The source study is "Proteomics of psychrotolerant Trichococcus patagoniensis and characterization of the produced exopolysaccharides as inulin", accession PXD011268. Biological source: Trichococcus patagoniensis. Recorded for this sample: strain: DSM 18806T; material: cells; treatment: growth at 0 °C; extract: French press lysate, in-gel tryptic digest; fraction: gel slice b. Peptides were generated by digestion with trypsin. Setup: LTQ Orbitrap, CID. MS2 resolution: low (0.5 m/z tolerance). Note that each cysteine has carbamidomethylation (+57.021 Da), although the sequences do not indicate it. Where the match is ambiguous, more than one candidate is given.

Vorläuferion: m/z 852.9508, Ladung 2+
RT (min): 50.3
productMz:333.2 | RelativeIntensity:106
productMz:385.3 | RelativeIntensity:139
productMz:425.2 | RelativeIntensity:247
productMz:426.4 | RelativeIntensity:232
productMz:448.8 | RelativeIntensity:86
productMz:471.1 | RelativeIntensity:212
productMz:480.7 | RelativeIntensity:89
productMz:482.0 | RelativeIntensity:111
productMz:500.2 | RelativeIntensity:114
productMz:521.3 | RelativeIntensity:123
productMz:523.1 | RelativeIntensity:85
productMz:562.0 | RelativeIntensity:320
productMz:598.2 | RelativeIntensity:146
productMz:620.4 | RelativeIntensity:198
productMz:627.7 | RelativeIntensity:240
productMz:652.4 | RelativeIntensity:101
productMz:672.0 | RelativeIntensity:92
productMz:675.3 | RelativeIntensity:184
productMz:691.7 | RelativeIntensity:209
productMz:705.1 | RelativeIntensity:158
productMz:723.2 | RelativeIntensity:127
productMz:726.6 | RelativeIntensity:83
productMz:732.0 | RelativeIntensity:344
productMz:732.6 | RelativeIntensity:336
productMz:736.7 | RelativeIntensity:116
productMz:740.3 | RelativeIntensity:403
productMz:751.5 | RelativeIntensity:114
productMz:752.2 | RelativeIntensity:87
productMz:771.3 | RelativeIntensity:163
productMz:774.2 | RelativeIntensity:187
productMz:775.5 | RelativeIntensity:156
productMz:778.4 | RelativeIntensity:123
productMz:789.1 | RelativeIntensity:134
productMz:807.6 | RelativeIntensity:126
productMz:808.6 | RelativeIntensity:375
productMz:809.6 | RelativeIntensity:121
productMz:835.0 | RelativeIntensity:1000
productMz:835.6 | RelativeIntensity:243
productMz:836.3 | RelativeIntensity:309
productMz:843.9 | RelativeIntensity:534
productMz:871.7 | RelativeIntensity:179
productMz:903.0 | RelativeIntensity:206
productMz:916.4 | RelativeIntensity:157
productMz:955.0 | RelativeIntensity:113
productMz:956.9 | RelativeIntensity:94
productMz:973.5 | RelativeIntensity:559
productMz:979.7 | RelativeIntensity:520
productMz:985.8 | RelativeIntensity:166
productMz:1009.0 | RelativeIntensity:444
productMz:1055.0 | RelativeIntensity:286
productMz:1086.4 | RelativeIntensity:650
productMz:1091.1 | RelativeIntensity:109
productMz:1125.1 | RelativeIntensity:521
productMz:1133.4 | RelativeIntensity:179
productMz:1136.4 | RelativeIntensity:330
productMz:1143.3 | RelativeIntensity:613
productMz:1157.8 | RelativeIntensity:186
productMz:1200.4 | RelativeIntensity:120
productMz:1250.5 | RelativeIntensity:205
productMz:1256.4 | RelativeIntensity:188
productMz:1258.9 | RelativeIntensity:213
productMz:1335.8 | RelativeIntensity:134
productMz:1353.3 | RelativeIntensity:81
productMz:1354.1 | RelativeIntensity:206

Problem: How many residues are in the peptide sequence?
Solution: 16 residues.

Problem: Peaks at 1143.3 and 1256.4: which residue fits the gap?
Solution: Gap: 113.1 | Match: leucine or isoleucine (L/I) | Residue mass: 113.1

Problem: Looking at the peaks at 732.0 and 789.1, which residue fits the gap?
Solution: Here the gap is 57.1, a match for glycine (G) with its residue mass of 57.0.

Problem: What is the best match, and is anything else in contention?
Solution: AYTLLGLGTYFTAGEK
Probability correct: 99%

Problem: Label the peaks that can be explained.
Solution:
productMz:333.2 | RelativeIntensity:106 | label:y3
productMz:385.3 | RelativeIntensity:139 | label:unassigned
productMz:425.2 | RelativeIntensity:247 | label:unassigned
productMz:426.4 | RelativeIntensity:232 | label:unassigned
productMz:448.8 | RelativeIntensity:86 | label:b4
productMz:471.1 | RelativeIntensity:212 | label:unassigned
productMz:480.7 | RelativeIntensity:89 | label:unassigned
productMz:482.0 | RelativeIntensity:111 | label:unassigned
productMz:500.2 | RelativeIntensity:114 | label:unassigned
productMz:521.3 | RelativeIntensity:123 | label:unassigned
productMz:523.1 | RelativeIntensity:85 | label:unassigned
productMz:562.0 | RelativeIntensity:320 | label:b5
productMz:598.2 | RelativeIntensity:146 | label:unassigned
productMz:620.4 | RelativeIntensity:198 | label:unassigned
productMz:627.7 | RelativeIntensity:240 | label:unassigned
productMz:652.4 | RelativeIntensity:101 | label:unassigned
productMz:672.0 | RelativeIntensity:92 | label:unassigned
productMz:675.3 | RelativeIntensity:184 | label:unassigned
productMz:691.7 | RelativeIntensity:209 | label:unassigned
productMz:705.1 | RelativeIntensity:158 | label:unassigned
productMz:723.2 | RelativeIntensity:127 | label:unassigned
productMz:726.6 | RelativeIntensity:83 | label:unassigned
productMz:732.0 | RelativeIntensity:344 | label:b7
productMz:732.6 | RelativeIntensity:336 | label:unassigned
productMz:736.7 | RelativeIntensity:116 | label:unassigned
productMz:740.3 | RelativeIntensity:403 | label:unassigned
productMz:751.5 | RelativeIntensity:114 | label:unassigned
productMz:752.2 | RelativeIntensity:87 | label:unassigned
productMz:771.3 | RelativeIntensity:163 | label:b8-H2O
productMz:774.2 | RelativeIntensity:187 | label:unassigned
productMz:775.5 | RelativeIntensity:156 | label:unassigned
productMz:778.4 | RelativeIntensity:123 | label:unassigned
productMz:789.1 | RelativeIntensity:134 | label:b8
productMz:807.6 | RelativeIntensity:126 | label:unassigned
productMz:808.6 | RelativeIntensity:375 | label:unassigned
productMz:809.6 | RelativeIntensity:121 | label:unassigned
productMz:835.0 | RelativeIntensity:1000 | label:unassigned
productMz:835.6 | RelativeIntensity:243 | label:unassigned
productMz:836.3 | RelativeIntensity:309 | label:unassigned
productMz:843.9 | RelativeIntensity:534 | label:p-H2O 2+
productMz:871.7 | RelativeIntensity:179 | label:unassigned
productMz:903.0 | RelativeIntensity:206 | label:unassigned
productMz:916.4 | RelativeIntensity:157 | label:y8
productMz:955.0 | RelativeIntensity:113 | label:unassigned
productMz:956.9 | RelativeIntensity:94 | label:unassigned
productMz:973.5 | RelativeIntensity:559 | label:y9
productMz:979.7 | RelativeIntensity:520 | label:unassigned
productMz:985.8 | RelativeIntensity:166 | label:unassigned
productMz:1009.0 | RelativeIntensity:444 | label:unassigned
productMz:1055.0 | RelativeIntensity:286 | label:unassigned
productMz:1086.4 | RelativeIntensity:650 | label:y10
productMz:1091.1 | RelativeIntensity:109 | label:unassigned
productMz:1125.1 | RelativeIntensity:521 | label:unassigned
productMz:1133.4 | RelativeIntensity:179 | label:unassigned
productMz:1136.4 | RelativeIntensity:330 | label:unassigned
productMz:1143.3 | RelativeIntensity:613 | label:y11
productMz:1157.8 | RelativeIntensity:186 | label:unassigned
productMz:1200.4 | RelativeIntensity:120 | label:b11
productMz:1250.5 | RelativeIntensity:205 | label:unassigned
productMz:1256.4 | RelativeIntensity:188 | label:y12
productMz:1258.9 | RelativeIntensity:213 | label:unassigned
productMz:1335.8 | RelativeIntensity:134 | label:unassigned
productMz:1353.3 | RelativeIntensity:81 | label:unassigned
productMz:1354.1 | RelativeIntensity:206 | label:unassigned

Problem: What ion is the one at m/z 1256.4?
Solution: m/z 1256.4 is y12: the last 12 residues (LGLGTYFTAGEK), charge 1+.